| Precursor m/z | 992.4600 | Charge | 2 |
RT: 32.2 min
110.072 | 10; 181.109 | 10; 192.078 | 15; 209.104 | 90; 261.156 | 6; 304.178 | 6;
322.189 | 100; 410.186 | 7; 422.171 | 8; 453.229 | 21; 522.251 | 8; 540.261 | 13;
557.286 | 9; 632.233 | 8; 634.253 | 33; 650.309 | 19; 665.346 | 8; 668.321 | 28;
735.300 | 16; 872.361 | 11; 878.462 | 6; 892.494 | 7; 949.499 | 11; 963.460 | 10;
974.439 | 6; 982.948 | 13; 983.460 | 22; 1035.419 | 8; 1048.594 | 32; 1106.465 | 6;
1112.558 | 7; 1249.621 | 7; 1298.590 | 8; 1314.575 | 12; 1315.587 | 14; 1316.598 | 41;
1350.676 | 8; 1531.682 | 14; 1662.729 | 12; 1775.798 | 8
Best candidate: AHLMSQPLAYHTPDC[Carbamidomethyl]N[Deamidated]K [99%]
PTMs: carbamidomethylation on C15 and deamidation on N16
Formula: C85H130N24O27S2
Monoisotopic mass: 1982.8979 Da
Share of listed intensity explained: 78%
From protein: Betaine--homocysteine S-methyltransferase 1 (BHMT, Q93088)
Position in protein: 242-258
Taxon: Homo sapiens
Identified fragments: 110.07 immonium H, 181.11 a2, 209.10 b2, 304.18 b3-H2O, 322.19 b3, 422.17 y3, 453.23 b4, 522.25 b5-H2O, 540.26 b5, 634.25 y5, 650.31 b6-H2O, 668.32 b6, 735.30 y6, 872.36 y7, 878.46 b8, 949.50 b9, 983.46 parent-H2O++, 1035.42 y8, 1106.47 y9, 1112.56 b10, 1249.62 b11, 1298.59 y11-H2O, 1316.60 y11, 1350.68 b12, 1531.68 y13, 1662.73 y14, 1775.80 y15

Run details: The material is from Homo sapiens. Digestion was done with trypsin. Ion dissociation was performed by HCD.